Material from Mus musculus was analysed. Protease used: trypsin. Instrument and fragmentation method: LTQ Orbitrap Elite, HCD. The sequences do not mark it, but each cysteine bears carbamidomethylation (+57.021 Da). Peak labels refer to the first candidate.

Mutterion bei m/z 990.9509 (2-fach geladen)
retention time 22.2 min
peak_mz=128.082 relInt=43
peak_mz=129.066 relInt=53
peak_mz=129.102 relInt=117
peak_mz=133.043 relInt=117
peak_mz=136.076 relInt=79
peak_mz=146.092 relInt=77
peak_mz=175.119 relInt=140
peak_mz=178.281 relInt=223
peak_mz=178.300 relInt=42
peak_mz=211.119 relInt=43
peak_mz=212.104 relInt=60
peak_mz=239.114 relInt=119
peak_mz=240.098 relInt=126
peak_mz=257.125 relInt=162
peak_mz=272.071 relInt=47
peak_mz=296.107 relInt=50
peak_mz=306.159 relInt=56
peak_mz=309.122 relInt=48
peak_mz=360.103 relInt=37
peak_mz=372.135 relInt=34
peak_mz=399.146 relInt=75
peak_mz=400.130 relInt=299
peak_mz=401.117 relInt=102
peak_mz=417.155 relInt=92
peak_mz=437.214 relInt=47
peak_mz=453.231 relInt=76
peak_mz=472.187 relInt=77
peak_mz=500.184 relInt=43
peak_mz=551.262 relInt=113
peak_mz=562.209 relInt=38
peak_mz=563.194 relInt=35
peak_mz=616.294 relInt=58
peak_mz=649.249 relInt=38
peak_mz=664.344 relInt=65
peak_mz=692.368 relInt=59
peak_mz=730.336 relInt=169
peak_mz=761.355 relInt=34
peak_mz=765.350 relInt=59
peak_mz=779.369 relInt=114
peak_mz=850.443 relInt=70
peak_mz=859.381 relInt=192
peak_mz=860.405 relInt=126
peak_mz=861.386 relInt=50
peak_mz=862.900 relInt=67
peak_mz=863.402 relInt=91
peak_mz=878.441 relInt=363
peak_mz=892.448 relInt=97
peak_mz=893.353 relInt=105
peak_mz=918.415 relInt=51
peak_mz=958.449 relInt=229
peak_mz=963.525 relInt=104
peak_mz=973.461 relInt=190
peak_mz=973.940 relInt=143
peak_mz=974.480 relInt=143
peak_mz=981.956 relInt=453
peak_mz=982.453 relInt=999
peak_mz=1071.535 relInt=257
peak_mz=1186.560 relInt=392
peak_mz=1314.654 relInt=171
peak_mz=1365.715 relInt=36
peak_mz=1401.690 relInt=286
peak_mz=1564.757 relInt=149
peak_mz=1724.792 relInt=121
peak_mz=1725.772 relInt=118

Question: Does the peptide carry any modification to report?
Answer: No modifications to list.

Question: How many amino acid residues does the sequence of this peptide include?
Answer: Residue count: 15.

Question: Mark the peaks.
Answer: 175.119: y1 +R, 306.159: y2 +M, 453.231: y3 +F, 616.294: y4 +Y, 730.336: y5 +N, 859.381: y6 +E, 958.449: y7 +V, 1071.535: y8 +I, 1186.560: y9 +D, 1314.654: y10 +K, 1401.690: y11 +S, 1564.757: y12 +Y, 1724.792: y13 +C, 862.900: y13(2+), 257.125: b2 +QQ, 417.155: b3 +C, 918.415: y14-17(2+), 239.114: b2-18, 240.098: b2-17, 399.146: b3-18, 400.130: b3-17, 562.209: b4-18, 563.194: b4-17, 649.249: b5-18, 893.353: b7-17, 981.956: p-18(2+), 982.453: p-17(2+), 133.043: Imm-C(cam), 136.076: Imm-Y, 863.402: y13(2+)+i

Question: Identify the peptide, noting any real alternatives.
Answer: {"QQCYSKDIVENYFMR": 0.99}